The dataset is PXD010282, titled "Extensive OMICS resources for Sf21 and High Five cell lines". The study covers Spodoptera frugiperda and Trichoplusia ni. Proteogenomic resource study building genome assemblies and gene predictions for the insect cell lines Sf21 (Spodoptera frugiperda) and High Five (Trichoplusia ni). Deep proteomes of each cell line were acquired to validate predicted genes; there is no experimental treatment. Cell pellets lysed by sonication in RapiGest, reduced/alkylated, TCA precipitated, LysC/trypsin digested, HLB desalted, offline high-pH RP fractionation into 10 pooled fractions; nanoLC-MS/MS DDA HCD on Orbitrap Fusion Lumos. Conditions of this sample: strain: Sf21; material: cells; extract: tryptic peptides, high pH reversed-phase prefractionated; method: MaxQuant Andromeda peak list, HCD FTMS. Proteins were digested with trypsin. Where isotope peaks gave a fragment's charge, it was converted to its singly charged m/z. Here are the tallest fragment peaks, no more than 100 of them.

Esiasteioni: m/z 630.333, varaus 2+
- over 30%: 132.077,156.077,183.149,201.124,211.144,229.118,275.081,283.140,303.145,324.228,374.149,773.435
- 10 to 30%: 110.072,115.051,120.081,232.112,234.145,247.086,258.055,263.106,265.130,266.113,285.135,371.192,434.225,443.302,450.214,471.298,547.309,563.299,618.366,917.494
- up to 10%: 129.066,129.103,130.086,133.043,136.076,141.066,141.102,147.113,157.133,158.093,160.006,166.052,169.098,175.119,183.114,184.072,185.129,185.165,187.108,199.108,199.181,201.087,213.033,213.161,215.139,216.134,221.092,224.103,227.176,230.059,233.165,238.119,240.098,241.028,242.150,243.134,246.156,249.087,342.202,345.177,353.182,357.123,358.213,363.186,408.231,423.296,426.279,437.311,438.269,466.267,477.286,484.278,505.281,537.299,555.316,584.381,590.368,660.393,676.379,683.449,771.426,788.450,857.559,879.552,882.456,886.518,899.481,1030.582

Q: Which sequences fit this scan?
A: NC[Carbamidomethyl]VLPIIFFH
Confidence: very high

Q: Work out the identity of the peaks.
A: 275.081 -> b2 | 156.077 -> y1 | 374.149 -> b3 | 324.228 -> internal LPI | 303.145 -> y2 | 773.435 -> y6 | 450.214 -> y3 | 471.298 -> internal PIIF | 110.072 -> imm. H | 563.299 -> y4 | 258.055 -> b2-NH3 | 247.086 -> a2 | 120.081 -> imm. F | 618.366 -> internal PIIFF | 285.135 -> y2-H2O | 357.123 -> b3-NH3 | 886.518 -> y7 | 133.043 -> imm. C(cam) | 676.379 -> y5 | 423.296 -> internal VLPI | 408.231 -> internal IFF | 437.311 -> internal LPII

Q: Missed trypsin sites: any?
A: No missed sites.

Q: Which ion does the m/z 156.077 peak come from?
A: That's y1 at m/z 156.077, in other words the last residue (H), charge 1+.